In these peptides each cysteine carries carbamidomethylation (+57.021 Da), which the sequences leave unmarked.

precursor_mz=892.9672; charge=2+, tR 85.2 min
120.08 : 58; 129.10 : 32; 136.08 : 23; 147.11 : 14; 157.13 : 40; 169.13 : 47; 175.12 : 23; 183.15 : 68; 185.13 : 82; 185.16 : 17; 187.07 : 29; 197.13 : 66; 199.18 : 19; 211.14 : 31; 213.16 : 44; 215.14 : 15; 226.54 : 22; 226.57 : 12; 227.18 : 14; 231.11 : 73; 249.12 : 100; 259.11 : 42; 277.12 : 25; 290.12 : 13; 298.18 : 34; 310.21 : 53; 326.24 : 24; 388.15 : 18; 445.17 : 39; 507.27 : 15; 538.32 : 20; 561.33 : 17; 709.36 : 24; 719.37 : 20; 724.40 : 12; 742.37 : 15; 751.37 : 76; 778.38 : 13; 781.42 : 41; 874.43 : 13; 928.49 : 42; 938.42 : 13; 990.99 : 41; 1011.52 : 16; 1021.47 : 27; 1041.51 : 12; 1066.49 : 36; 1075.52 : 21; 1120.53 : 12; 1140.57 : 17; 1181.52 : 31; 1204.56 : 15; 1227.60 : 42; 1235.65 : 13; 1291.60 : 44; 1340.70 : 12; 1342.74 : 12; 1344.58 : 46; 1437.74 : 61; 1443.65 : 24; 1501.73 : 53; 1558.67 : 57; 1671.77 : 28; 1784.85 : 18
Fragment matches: y1 +R 175.12, y5 561.33, y6 +Y 724.40, y7 +G 781.42, y8 +F 928.49, y9 +M[Oxidation] 1075.52, y10 +E 1204.56, y11 +S 1291.60, y13 +PL 1501.73, y13(2+) 751.37, b2 +AL 185.13, y9-64 1011.52, y10-64 1140.57, y11-64 1227.60, y13-64 1437.74, y13-64(2+) 719.37, y13-18(2+) 742.37, a2 157.13, int PLS 298.18, int LVP 310.21, immonium F 120.08, immonium Y 136.08
Candidate: ALVPLSEM[Oxidation]FGYATTLR
Posterior probability: 99%
Modifications: oxidation on M8; Monoisotopic mass: 1783.9179 Da; Mass error: +1.1 ppm; Share of listed intensity explained: 40%; Bond coverage: 10 of 15; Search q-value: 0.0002; Residues the ladder does not order: A1-L2, P4-L5, A12-L15
Likely also present: EFEGMTPVLIDVYDQNDNRYEK/3 at m/z 892.41, with y1 147.11, b2 277.12, y5 709.36, y8 1066.49, y9 1181.52, y10 1344.58, y11 1443.65, y12 1558.67, y13 1671.77, y14 1784.85

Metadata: Species of origin: Fervidobacterium pennivorans DSM 9078. Conditions of this sample: strain: DSM 9078; genome: CP003260. The digesting enzyme was trypsin. Note that the instrument was Orbitrap Exploris 480.